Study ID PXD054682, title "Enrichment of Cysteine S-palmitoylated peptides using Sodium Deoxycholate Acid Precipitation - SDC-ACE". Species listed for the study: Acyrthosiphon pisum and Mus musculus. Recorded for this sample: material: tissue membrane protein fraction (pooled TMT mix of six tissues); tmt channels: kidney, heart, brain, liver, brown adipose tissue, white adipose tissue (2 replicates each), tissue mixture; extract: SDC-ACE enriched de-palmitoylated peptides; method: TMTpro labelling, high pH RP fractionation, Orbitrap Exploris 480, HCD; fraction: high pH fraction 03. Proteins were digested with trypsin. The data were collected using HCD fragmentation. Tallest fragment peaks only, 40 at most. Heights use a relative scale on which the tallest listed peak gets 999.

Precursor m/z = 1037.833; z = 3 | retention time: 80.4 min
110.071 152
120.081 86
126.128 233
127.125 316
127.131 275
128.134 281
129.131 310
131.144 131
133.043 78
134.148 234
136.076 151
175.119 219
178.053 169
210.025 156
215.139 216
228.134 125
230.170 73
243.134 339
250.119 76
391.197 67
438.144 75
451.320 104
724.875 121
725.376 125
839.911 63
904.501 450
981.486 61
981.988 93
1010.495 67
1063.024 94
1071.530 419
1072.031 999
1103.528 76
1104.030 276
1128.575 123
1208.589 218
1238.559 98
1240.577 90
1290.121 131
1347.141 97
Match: LELNYC(+57.02)IPM(+15.99)GVQGGDRIC(+57.02)DGVQFGAGIR, tentative, 60%; alternatively something unlisted, tentative, 40%
Measured neutral mass: 3110.477 Da
Ions assigned: 175.119 (y1); 904.501 (y9); 724.875 (y13^2); 981.486 (y19^2); 1103.528 (y21^2); 243.134 (b2); 1071.530 (y21-CH4SO^2); 215.139 (a2); 391.197 (internal LNY); 438.144 (internal NYC(+57.02)); 120.081 (imm F); 133.043 (imm C(cam)); 136.076 (imm Y); 725.376 (y13^2 isotope); 981.988 (y19^2 isotope); 1072.031 (y21-CH4SO^2 isotope)